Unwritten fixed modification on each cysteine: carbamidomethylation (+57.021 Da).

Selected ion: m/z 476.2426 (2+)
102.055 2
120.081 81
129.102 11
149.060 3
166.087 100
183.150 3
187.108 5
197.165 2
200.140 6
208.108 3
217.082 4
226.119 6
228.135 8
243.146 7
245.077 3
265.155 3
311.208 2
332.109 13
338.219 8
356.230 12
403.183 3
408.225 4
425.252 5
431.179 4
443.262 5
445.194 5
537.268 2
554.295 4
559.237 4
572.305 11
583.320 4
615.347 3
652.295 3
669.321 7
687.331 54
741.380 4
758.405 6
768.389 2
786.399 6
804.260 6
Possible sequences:
1. KNLSEDVF: 99%
PTMs: none | Elemental formula: C42H66N10O15 | Precursor error: -0.3 ppm | Cleavages seen: 6 of 7 | Taxon: Caenorhabditis elegans | Neutral mass: 950.471 Da | Specificity: one end was not made by the enzyme | Residues the ladder does not order: K1-N2
Marked peaks:
| m/z | ion |
|---|---|
| 102.055 | Imm-E |
| 120.081 | Imm-F |
| 166.087 | y1 |
| 200.140 | internal NL-CO |
| 217.082 | internal SE |
| 226.119 | b2-NH3 |
| 228.135 | internal NL |
| 243.146 | b2 |
| 245.077 | internal ED |
| 265.155 | y2 |
| 332.109 | internal SED |
| 338.219 | b3-H2O |
| 356.230 | b3 |
| 425.252 | b4-H2O |
| 431.179 | internal SEDV |
| 443.262 | b4 |
| 445.194 | internal LSED |
| 554.295 | b5-H2O |
| 572.305 | b5 |
| 669.321 | b6-H2O |
| 687.331 | b6 |
| 758.405 | a7 |
| 768.389 | b7-H2O |
| 786.399 | b7 |

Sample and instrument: The sample was obtained from Caenorhabditis elegans. The sample: strain: syp-4::ha(ie29); gfp::cosa-1(meIs8); genotype: HA-tagged SYP-4, GFP-tagged COSA-1; material: meiotic nuclei from germline; time: young adult (48 hours after L1); medium: peptone-enriched nematode growth medium with E. coli OP50; treatment: bait: anti-HA antibody (SYP-4::HA); extract: anti-HA immunoprecipitation, in-gel digestion. The sample was digested using chymotrypsin.